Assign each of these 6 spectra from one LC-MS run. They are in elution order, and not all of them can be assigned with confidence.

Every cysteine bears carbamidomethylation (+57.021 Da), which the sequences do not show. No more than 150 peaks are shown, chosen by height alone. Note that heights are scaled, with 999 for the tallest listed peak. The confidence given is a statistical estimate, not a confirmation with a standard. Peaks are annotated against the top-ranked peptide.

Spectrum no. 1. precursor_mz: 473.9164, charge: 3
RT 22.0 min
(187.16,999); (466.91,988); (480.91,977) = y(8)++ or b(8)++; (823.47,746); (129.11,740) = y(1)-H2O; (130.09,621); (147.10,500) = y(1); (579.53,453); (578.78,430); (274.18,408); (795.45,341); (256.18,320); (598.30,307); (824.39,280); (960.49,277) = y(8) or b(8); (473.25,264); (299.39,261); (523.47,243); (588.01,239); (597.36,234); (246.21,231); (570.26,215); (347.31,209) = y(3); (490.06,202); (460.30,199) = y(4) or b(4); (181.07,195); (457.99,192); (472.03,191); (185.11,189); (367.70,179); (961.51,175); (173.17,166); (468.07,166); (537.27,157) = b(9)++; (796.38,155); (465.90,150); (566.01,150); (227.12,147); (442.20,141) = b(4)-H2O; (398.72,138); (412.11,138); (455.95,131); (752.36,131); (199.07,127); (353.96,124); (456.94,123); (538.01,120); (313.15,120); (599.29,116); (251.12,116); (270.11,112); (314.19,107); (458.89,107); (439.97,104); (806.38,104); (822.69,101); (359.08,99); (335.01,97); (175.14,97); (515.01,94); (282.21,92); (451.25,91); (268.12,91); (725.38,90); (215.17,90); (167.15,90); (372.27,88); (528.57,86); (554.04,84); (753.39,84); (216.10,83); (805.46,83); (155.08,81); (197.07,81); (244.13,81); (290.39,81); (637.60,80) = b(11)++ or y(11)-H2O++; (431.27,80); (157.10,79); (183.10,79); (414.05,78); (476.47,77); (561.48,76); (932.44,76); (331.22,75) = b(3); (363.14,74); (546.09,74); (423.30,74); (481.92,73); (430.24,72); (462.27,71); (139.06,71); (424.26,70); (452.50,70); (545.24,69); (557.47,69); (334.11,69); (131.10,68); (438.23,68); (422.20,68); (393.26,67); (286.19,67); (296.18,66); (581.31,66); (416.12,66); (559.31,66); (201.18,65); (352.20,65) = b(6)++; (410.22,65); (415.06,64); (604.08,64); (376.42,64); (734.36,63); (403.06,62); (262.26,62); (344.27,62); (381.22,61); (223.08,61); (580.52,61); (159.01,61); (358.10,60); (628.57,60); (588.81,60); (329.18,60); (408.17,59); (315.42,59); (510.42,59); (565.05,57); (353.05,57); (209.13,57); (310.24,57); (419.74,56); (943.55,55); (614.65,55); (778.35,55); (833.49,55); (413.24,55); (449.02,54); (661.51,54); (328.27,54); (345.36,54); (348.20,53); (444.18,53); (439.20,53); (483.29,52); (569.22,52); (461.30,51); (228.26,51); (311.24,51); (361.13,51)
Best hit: KTTEENQELVTK (45%) / ICKIMDQAITVGA (20%)

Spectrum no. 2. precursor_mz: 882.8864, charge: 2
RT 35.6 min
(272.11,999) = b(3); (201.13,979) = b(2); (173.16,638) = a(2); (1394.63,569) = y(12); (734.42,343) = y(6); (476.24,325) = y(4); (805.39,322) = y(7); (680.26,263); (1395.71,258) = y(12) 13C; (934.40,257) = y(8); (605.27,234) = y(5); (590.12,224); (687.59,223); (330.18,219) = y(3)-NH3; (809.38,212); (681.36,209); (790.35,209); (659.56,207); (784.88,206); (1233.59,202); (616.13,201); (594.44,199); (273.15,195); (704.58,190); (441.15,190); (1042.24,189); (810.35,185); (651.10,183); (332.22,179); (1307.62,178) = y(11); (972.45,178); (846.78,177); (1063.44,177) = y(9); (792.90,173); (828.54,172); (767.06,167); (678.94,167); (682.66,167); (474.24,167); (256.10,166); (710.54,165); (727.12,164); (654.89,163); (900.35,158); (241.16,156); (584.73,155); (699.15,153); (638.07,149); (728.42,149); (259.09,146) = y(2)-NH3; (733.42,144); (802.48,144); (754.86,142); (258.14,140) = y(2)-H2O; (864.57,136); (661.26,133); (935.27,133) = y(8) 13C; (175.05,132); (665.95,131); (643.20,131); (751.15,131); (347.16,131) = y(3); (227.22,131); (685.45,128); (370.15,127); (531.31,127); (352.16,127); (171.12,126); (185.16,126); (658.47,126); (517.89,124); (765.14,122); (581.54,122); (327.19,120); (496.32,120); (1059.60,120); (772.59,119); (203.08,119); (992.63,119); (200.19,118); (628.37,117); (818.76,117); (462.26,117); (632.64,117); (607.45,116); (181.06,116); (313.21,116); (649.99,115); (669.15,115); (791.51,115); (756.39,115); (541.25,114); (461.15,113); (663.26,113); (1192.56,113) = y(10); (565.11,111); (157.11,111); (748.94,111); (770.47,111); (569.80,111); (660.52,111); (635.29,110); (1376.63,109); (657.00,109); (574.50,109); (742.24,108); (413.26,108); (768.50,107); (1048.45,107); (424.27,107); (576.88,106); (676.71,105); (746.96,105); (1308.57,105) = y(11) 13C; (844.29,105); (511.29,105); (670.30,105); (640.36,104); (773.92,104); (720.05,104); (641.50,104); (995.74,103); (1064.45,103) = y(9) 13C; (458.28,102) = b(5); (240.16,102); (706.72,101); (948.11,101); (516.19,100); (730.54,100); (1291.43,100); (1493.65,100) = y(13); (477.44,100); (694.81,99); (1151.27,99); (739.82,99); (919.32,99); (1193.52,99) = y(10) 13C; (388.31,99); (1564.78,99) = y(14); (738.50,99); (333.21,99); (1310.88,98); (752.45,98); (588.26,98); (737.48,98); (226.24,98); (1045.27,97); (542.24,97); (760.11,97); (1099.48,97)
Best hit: SLAVSDEEEAEEEAEK (99%)
Mods: none; Species: Mus musculus

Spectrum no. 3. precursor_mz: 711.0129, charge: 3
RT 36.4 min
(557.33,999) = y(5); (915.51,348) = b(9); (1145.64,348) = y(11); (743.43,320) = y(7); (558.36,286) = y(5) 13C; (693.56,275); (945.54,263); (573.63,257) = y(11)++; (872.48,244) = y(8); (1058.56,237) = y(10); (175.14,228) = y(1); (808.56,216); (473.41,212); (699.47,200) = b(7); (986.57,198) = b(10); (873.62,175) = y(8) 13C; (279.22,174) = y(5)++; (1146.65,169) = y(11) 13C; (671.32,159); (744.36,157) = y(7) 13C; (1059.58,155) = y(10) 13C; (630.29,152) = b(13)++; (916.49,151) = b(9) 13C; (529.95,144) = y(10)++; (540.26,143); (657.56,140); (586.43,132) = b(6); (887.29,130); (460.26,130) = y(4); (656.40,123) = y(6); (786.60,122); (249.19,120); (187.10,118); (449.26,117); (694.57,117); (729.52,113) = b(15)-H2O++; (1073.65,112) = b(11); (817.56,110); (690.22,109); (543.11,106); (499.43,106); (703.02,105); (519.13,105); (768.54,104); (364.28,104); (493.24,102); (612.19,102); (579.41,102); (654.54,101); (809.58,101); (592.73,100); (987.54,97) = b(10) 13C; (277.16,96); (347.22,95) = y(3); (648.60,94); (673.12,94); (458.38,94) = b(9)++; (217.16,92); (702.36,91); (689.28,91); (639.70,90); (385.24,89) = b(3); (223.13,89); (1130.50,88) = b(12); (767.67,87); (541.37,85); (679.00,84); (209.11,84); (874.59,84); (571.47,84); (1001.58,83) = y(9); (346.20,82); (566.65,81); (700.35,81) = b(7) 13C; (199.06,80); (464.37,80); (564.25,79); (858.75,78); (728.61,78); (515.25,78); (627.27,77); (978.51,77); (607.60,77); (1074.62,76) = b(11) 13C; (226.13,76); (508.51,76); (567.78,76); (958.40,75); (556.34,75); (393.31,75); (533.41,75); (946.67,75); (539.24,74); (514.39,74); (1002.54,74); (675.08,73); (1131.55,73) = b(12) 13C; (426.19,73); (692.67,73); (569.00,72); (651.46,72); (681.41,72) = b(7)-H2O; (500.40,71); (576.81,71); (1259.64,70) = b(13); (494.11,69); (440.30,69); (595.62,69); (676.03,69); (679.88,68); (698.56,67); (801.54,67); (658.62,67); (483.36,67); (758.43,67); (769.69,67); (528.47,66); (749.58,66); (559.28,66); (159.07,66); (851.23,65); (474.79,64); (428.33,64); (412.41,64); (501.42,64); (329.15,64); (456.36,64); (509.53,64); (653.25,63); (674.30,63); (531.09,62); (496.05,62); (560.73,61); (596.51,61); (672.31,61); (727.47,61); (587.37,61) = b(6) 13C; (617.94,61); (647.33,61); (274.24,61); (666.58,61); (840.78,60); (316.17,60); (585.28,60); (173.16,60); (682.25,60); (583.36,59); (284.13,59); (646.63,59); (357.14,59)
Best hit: VERGGSISEASGEESVPLGDR (99%)
Mods: none; Species: Mus musculus

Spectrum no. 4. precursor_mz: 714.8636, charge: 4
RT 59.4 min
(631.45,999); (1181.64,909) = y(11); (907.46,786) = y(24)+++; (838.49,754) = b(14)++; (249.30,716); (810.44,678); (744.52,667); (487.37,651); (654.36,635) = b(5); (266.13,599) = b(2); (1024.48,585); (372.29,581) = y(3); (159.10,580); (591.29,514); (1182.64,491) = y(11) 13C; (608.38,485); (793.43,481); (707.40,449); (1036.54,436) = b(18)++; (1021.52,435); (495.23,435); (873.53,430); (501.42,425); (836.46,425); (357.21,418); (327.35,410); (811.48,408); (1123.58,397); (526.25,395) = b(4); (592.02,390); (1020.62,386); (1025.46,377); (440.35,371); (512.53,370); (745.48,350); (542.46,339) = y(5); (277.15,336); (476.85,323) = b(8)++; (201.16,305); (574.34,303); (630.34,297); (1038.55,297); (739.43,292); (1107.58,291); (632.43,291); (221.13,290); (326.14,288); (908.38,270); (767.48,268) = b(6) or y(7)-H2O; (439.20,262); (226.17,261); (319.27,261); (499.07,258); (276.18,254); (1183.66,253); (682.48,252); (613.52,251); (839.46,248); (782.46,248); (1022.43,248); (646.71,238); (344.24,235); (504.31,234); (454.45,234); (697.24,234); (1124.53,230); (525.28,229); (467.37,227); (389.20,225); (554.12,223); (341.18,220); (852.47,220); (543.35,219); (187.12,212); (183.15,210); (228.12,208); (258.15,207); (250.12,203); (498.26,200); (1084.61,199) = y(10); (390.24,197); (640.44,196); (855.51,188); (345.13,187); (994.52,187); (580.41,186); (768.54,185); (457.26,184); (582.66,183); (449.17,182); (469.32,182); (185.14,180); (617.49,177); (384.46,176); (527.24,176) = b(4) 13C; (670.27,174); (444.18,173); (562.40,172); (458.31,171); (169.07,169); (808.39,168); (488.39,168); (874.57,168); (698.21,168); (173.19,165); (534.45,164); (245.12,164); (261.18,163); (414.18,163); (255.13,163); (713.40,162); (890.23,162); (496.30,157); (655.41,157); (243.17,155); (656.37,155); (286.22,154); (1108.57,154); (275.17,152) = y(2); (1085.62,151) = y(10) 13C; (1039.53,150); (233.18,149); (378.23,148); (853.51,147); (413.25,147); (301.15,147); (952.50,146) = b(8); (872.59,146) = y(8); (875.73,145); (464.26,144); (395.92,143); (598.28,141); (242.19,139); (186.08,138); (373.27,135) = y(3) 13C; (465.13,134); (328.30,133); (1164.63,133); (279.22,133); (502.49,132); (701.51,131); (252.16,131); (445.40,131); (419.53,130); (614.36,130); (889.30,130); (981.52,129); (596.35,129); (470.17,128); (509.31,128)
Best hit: HQPYQLNASLFTFQPPDSKDGLPQK (99%)
Mods: none; Species: Mus musculus

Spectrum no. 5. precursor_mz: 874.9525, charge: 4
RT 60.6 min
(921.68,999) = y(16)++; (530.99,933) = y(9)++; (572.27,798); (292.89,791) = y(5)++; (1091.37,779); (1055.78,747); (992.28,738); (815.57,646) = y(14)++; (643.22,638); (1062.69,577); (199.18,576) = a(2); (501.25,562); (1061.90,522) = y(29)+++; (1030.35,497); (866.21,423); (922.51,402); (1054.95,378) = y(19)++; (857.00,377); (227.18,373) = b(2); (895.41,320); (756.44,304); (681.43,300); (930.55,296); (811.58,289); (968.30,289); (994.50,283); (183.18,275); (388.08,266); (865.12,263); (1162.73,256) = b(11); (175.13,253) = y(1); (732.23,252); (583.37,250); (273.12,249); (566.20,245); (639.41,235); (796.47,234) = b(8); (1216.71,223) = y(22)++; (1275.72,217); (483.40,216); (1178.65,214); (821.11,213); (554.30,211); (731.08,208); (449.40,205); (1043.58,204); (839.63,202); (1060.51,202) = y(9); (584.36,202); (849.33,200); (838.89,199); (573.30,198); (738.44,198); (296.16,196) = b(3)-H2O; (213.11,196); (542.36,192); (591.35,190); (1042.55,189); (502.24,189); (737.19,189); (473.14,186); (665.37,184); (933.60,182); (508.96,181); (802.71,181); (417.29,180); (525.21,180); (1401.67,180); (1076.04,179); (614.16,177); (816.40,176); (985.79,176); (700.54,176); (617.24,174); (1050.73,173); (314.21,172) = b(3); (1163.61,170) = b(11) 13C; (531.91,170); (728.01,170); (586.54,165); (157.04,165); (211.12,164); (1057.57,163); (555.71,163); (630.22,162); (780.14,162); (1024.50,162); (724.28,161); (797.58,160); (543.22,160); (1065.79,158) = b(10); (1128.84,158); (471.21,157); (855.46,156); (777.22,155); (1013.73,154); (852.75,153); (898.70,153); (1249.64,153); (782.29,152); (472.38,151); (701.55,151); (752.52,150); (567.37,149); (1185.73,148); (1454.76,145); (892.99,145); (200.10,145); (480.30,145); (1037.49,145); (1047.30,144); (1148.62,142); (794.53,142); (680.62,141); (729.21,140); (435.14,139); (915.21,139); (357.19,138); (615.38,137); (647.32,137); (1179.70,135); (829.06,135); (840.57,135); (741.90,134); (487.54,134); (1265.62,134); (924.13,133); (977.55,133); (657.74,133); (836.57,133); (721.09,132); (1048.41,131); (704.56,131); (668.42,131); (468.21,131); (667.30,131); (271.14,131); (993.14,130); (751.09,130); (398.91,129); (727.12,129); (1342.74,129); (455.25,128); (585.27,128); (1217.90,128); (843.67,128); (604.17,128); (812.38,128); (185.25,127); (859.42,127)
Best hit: LLSPIASNRLPPEPGLPDSYGFDYPTDVGPRR (99%)
Mods: none

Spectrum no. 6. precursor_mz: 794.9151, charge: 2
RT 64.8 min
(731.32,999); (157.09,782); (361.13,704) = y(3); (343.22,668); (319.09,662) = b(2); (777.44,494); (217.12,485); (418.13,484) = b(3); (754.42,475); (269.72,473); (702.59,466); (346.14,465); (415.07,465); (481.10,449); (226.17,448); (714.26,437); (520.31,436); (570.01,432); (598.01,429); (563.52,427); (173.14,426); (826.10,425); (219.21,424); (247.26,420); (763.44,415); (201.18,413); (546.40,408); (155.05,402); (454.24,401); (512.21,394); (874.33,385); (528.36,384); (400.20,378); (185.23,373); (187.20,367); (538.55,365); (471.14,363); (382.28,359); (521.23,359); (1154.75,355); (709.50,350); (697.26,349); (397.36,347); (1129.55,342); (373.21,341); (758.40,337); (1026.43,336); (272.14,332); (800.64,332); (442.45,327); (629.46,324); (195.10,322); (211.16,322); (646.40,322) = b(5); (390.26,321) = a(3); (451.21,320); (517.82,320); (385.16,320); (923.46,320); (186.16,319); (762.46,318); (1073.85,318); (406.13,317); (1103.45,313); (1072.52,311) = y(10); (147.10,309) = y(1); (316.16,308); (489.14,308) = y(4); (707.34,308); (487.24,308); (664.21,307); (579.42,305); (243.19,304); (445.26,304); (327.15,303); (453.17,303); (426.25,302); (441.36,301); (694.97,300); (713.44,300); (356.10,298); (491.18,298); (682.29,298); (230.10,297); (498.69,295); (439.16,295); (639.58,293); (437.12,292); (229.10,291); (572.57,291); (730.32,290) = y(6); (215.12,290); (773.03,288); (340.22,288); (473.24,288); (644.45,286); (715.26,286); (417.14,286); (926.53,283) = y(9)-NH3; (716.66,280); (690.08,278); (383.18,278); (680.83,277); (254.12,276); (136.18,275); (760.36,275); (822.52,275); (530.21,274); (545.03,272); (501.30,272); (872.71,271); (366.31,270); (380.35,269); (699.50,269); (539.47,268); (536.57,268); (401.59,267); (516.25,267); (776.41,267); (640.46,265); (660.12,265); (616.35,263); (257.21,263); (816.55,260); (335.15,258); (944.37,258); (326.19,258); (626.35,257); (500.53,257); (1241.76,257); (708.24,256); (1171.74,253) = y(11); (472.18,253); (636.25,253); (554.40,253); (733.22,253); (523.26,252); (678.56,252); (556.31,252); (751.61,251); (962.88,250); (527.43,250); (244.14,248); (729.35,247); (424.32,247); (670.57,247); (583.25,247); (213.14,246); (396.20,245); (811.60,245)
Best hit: (ac)-M(ox)EVVEAAAQLQTLK (90%)
Mods: acetylation on the N-terminus and oxidation on M1; Species: Mus musculus

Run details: Species: Mus musculus. The study asks how the C-terminal domain of the transcriptional coactivator PGC-1α binds RNA and assembles protein complexes in muscle cells. Recombinant His-tagged PGC-1α CTD was used to pull down interacting proteins from C2C12 myotube nuclear extracts, with or without RNase treatment, against no-bait controls; TMT proteomics was also performed. enzyme=trypsin. Fragments were measured at unit resolution, so match them within 0.5 m/z.